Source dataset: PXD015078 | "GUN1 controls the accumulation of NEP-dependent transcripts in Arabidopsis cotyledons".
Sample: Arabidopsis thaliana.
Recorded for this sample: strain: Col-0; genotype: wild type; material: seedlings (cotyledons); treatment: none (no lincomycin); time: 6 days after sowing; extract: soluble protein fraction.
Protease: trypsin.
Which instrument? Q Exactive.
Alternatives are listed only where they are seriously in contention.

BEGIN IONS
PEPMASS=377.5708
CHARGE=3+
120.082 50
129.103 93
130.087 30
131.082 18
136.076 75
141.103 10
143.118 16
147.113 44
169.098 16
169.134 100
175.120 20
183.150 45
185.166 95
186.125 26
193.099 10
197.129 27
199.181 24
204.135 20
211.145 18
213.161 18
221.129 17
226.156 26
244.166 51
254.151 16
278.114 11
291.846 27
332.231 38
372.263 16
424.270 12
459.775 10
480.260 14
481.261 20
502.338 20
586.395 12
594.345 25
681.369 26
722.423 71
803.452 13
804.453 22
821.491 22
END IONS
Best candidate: LVPVGYGIK(+57.02)K - more likely than not, 75%; another sequence or form - less likely, 25%
Neutral mass: 1129.691 Da
Fragment matches: y1 (147.11) | y2 (332.23) | y4 (502.34) | y6 (722.42) | y7 (821.49) | y8^2+ (459.78) | b2 (213.16) | y1-H2O (129.10) | y1-NH3 (130.09) | a2 (185.17) | internal PVG (254.15) | internal GYG (278.11) | Y immonium (136.08)